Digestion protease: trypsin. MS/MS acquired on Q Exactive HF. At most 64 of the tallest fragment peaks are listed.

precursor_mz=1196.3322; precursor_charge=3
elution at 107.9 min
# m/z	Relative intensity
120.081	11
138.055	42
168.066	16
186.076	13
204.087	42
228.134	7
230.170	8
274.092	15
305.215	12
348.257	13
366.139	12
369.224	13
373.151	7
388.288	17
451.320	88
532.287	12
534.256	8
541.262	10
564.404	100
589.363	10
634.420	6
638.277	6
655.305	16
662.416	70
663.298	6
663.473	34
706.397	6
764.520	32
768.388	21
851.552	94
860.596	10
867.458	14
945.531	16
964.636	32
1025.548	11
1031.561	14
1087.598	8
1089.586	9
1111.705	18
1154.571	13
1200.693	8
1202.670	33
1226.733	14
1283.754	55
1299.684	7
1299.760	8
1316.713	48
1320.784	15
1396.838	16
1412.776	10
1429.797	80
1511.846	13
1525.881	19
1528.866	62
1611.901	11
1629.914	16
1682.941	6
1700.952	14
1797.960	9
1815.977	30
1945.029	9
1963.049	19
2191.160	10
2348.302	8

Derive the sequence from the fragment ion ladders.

A neutral mass of 3585.975 Da follows from the precursor at m/z 1196.3322 with charge 3+.

From the C-terminus, the y series, with water plus one proton (19.018) as its origin:
y1 451.320: +432.302 = K(+304.21)
y2 564.404: +113.084 = L/I
y3 663.473: +99.069 = V
y4 764.520: +101.047 = T
y5 851.552: +87.032 = S
y6 964.636: +113.084 = L/I
y7 1111.705: +147.069 = F
y8 1226.733: +115.028 = D
y9 1283.754: +57.021 = G
y10 1396.838: +113.084 = L/I
y11 1525.881: +129.043 = E
Last y ion to MH+: 2061.10 = residues not identified by this step

b series | from N-terminus | start H+ (1.007):
b? 662.416: +661.409 = residues not identified by this step
b? 945.531: +283.115 = a gap that fits P + W (order open)
b? 1089.586: +144.055 = a gap that fits G + S (order open)
b? 1202.670: +113.084 = L/I
b? 1316.713: +114.043 = N
b? 1429.797: +113.084 = L/I
b? 1528.866: +99.069 = V
b? 1629.914: +101.048 = T
b? 1700.952: +71.038 = A
b? 1815.977: +115.025 = D
b? 1963.049: +147.072 = F
b? 2191.160: +228.111 = a gap that fits D + L/I, or E + V, or M + P (order open)

Joining the ladders at b 1963.049 and y 1525.881: 99.06 = V

What the steps support is [661.409][283.115][144.055]LNLVTADFVELGDFLSTVLK[+304.2071]; they leave the rest open. Leu and Ile weigh the same, so both are written L.

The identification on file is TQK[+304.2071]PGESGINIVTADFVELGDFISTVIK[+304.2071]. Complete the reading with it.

661.409: TQK[+304.2071], 661.408 by calculation
283.115: PGE, 283.117 by calculation
144.055: SG, 144.053 by calculation
Total: 3585.979 Da calculated, 3585.975 Da from the precursor.

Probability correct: 0.99
Identified fragments:
y2 564.404
y5 851.552
y1 451.320
b11 1429.797
b3 662.416
b12 1528.866
y9 1283.754
b10 1316.713
y3 663.473
b9 1202.670
y6 964.636
y4 764.520
b15 1815.977
y11 1525.881
b16 1963.049
y7 1111.705
b13 1629.914
b6 945.531
y10 1396.838
y8 1226.733
b14 1700.952
b17++ 1031.561
b12-NH3 1511.846
whole tag 305.215
immonium F 120.081
b13-H2O 1611.901
b11-NH3 1412.776
b18 2191.160
internal-PGESGI 541.262
b8 1089.586
b15-H2O 1797.960
b16-H2O 1945.029
internal-IN 228.134
b10-NH3 1299.684
b14-H2O 1682.941
b11-H2O++ 706.397
a3 634.420